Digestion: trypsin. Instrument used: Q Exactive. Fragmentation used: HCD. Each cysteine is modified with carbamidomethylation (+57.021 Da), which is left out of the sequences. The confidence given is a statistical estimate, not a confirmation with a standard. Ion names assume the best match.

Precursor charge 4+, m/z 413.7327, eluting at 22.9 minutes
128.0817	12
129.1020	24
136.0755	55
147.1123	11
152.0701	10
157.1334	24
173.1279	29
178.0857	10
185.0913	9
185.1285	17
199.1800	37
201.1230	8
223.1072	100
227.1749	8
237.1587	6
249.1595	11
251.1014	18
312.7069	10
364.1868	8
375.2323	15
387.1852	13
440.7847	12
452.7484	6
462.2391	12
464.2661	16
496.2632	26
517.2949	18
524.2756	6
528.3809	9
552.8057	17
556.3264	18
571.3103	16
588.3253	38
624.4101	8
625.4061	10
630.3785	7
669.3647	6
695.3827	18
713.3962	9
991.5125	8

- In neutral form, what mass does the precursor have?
  Evaluating 4 × (m/z − 1.00728) gives 1650.902 Da.

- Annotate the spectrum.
  y1 = 147.1123 | y4 = 462.2391 | y8++ = 452.7484 | y9 = 991.5125 | y9++ = 496.2632 | y10++ = 552.8057 | y11++ = 588.3253 | b2 = 251.1014 | b3 = 364.1868 | y1-H2O = 129.1020 | y9-CH4SO++ = 464.2661 | y11-CH4SO++ = 556.3264 | a2 = 223.1072 | int(IA-CO) = 157.1334 | int(IS-CO) = 173.1279 | int(IA) = 185.1285 | int(LI-CO) = 199.1800 | int(IS) = 201.1230 | int(LI) = 227.1749 | int(ISGE) = 387.1852 | Imm-Y = 136.0755

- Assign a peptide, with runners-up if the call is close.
  SYLIAISGEKKPAM(ox)K
Match confidence: 99%

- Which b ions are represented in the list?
  b2 and b3.